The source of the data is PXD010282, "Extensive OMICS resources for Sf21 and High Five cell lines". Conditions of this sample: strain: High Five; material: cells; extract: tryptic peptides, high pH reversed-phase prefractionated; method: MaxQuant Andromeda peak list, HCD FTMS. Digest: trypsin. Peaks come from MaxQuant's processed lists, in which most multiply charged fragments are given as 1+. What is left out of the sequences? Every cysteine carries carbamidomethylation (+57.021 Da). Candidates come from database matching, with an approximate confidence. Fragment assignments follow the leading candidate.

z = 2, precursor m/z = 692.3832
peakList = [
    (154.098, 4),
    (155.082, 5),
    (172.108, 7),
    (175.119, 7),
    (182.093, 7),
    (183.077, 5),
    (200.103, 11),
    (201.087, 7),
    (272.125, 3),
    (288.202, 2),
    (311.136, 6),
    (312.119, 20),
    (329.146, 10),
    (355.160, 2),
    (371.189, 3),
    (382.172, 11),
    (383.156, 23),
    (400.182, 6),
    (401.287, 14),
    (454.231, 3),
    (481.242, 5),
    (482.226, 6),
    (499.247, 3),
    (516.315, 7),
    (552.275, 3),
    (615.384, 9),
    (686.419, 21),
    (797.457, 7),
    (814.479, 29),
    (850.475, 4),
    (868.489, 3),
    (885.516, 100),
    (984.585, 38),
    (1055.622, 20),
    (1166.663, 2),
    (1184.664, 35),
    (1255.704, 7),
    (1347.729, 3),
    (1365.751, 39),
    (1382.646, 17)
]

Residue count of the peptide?
13 residues.

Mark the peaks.
175.119 = y1+ +R | 288.202 = y2+ +L | 401.287 = y3+ +L | 516.315 = y4+ +D | 615.384 = y5+ +V | 686.419 = y6+ +A | 814.479 = y7+ +Q | 885.516 = y8+ +A | 984.585 = y9+ +V | 1055.622 = y10+ +A | 1184.664 = y11+ +E | 1255.704 = y12+ +A | 200.103 = b2+ +QA | 329.146 = b3+ +E | 400.182 = b4+ +A | 499.247 = b5+ +V | 797.457 = y7-NH3+ | 868.489 = y8-NH3+ | 1166.663 = y11-H2O+ | 182.093 = b2-H2O+ | 183.077 = b2-NH3+ | 311.136 = b3-H2O+ | 312.119 = b3-NH3+ | 382.172 = b4-H2O+ | 383.156 = b4-NH3+ | 481.242 = b5-H2O+ | 482.226 = b5-NH3+ | 552.275 = b6-H2O+ | 172.108 = a2+ | 201.087 = int(AE) | 272.125 = int(AEA)

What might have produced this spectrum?
QAEAVAQAVDLLR, 0.99

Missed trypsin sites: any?
Zero missed sites.